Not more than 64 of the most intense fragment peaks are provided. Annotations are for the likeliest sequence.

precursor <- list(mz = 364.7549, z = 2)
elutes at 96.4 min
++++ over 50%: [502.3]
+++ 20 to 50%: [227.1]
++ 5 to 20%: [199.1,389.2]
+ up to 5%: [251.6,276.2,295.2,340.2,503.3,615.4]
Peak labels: {"502.3": "y5", "615.4": "y6 +L", "227.1": "b2 +LL", "199.1": "a2", "503.3": "y5 iso1"}
Call: LLKIGGK
Posterior probability: 0.85
Lower-ranked matches: something else (prob. 0.15)
PTMs: none
Molecular formula: C34H65N9O8
Calculated monoisotopic mass: 727.4956 Da
Error: -0.5 ppm
Intensity explained: 86%
Backbone bonds with an ion: 2 of 6
Source protein: MPBQ/MBSQ family SAM-binding methyltransferase profile domain-containing protein (KIW84_063557, A0A9D4WBK0)
Protein's organism: Pisum sativum
Precursor neutral mass: 727.495 Da
Order taken from the database: K3-K7

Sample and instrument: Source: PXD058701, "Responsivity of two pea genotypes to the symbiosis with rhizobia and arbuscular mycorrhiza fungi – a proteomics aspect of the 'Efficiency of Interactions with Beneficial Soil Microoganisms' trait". In terms of species, the sample is from Lathyrus oleraceus. The sample: strain: k-3358 (low responsive); material: root; treatment: Rhizobium leguminosarum bv. viciae RCAM 1026 + arbuscular mycorrhizal fungi; time: 4 weeks growth; medium: non-sterile soil. Proteins were proteolysed with trypsin. Instrument used: LTQ Orbitrap. Fragmentation used: CID. MS2 resolution: low (0.5 m/z tolerance).